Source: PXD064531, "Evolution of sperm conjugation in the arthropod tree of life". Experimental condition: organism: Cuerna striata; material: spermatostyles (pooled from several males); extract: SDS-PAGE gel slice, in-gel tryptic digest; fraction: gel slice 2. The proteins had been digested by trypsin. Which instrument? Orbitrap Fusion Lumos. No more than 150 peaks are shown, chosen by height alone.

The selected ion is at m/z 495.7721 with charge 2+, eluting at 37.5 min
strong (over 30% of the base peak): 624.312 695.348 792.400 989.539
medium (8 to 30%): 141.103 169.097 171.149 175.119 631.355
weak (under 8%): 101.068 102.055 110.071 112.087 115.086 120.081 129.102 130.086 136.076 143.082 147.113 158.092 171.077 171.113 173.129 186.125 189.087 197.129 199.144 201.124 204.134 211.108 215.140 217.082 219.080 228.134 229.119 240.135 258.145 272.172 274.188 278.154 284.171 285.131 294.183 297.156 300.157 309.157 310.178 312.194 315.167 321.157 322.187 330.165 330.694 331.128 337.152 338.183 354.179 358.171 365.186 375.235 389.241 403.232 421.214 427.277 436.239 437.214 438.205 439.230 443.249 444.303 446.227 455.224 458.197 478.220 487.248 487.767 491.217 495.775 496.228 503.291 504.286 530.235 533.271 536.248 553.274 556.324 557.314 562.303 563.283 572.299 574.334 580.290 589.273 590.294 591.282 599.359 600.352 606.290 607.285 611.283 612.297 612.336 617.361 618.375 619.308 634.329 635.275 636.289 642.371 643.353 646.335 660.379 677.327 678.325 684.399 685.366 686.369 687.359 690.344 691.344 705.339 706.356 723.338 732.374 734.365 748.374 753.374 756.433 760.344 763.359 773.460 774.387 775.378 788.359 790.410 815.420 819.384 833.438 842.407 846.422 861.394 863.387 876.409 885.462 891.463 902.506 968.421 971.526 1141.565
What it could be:
1. VVPAANTYR	0.99
Bond coverage: 8 of 8
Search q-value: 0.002
Source protein: transketolase (g.28446, A0A1B6FX58)
Protein positions: 28-36
Neutral mass: 989.530 Da
Termini: one end was not made by the enzyme
Order not shown by the fragments: none
Explained peaks:
  175.119 y1
  338.183 y2
  439.230 y3
  553.274 y4
  624.312 y5
  695.348 y6
  792.400 y7
  891.463 y8
  199.144 b2
  158.092 y1-17
  321.157 y2-17
  536.248 y4-17
  607.285 y5-17
  678.325 y6-17
  774.387 y7-18
  775.378 y7-17
  171.149 a2
  495.775 prec^2
  115.086 int AA-28
  141.103 int PA-28
  143.082 int AA
  169.097 int PA
  197.129 int VP
  240.135 int PAA
  354.179 int PAAN
  358.171 int AANT
  455.224 int PAANT
  112.087 immonium R-17
  136.076 immonium Y